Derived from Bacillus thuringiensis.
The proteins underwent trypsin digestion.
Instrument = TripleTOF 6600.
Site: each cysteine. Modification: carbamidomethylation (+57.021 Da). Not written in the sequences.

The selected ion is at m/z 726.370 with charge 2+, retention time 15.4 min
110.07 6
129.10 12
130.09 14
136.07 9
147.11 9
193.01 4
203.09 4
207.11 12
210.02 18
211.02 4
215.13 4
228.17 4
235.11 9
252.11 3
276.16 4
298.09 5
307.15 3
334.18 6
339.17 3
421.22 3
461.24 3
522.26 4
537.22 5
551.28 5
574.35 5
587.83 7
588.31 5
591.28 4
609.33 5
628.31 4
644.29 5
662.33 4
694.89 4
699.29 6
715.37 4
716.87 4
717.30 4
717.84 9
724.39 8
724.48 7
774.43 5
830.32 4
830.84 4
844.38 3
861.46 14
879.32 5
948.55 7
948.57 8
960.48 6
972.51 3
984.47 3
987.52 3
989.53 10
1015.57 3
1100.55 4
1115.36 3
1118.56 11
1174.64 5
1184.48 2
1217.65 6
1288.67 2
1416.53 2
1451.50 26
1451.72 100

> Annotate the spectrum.
130.09: y1-NH3; 136.07: Y immonium; 147.11: y1; 207.11: a2; 235.11: b2; 334.18: b3; 551.28: y10-NH3(2+); 574.35: y5; 591.28: b5; 609.33: y11(2+); 774.43: y7; 861.46: y8; 972.51: y9-NH3; 989.53: y9; 1100.55: y10-H2O; 1118.56: y10; 1217.65: y11; 1288.67: y12

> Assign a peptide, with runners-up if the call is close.
YAVEQSAEAEKVK
Reliability: 0.99